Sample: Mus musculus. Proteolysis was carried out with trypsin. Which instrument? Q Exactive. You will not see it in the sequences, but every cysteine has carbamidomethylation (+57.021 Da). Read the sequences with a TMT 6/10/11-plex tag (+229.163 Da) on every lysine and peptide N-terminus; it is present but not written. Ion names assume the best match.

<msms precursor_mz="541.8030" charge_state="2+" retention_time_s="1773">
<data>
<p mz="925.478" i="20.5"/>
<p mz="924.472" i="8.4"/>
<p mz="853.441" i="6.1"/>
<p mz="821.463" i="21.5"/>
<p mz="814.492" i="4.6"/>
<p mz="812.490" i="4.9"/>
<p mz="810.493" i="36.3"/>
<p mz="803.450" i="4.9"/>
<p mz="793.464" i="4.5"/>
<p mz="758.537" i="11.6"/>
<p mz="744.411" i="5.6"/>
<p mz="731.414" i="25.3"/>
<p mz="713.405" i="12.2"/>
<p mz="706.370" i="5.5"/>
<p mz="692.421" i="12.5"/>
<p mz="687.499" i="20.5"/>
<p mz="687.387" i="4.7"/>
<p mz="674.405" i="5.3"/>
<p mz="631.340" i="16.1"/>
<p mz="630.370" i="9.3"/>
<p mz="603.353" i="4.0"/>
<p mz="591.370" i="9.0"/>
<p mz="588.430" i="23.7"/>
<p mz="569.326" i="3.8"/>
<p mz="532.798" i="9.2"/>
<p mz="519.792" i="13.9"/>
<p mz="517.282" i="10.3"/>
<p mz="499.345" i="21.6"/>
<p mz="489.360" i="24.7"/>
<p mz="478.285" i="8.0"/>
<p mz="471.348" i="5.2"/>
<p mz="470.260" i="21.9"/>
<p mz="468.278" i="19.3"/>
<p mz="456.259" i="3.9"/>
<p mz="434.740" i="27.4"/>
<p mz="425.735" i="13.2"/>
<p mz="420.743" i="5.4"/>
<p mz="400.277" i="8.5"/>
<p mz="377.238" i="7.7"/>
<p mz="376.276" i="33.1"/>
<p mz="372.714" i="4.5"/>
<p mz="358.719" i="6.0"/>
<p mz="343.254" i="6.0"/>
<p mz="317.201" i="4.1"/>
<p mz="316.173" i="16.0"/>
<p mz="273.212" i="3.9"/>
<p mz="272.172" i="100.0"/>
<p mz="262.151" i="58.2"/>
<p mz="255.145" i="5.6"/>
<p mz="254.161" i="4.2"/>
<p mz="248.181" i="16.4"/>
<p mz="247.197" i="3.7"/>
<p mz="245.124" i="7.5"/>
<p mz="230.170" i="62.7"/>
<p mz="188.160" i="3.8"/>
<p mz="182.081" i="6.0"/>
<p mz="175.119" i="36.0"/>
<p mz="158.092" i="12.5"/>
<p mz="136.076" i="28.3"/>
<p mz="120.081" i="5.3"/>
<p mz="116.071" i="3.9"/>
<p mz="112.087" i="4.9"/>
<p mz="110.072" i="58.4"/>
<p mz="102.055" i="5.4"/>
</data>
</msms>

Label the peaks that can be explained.
175.119: y1; 262.151: y2; 706.370: y6; 377.238: b1; 478.285: b2; 591.370: b3; 692.421: b4; 821.463: b5; 158.092: y1-NH3; 245.124: y2-NH3; 674.405: b4-H2O; 803.450: b5-H2O; 793.464: a5; 532.798: parent-H2O++; 102.055: immonium E; 112.087: immonium R-NH3; 120.081: immonium F; 230.170: intact tag

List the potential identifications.
FTLTESR
Confidence: near certain

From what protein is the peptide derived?
Peptidyl-glycine alpha-amidating monooxygenase (Pam, P97467), residues 809 to 815.

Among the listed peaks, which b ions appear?
b1, b2, b3, b4 and b5.

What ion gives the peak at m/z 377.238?
m/z: 377.238 | Ion: b1 | Description: the first residue (F), charge 1+